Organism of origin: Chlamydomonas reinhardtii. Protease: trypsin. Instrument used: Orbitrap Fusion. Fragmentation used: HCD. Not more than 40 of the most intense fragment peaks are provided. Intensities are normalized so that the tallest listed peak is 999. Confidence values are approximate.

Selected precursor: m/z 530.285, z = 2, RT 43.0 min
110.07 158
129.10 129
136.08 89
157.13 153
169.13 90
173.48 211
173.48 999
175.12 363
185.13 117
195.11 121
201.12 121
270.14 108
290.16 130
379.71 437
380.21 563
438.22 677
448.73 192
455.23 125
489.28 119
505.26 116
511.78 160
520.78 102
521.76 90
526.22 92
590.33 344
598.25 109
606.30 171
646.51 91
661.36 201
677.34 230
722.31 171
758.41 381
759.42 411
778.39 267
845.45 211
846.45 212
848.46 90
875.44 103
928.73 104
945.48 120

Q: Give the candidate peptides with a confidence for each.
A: LAPTATAAMGR - firm, 99%

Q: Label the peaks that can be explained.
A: a2 = 157.13, y1 = 175.12, b2 = 185.13, internal-APT = 270.14, y9 2+ = 438.22, y5 = 505.26, y6 = 606.30, y7 = 677.34, y8 = 778.39, y9 = 875.44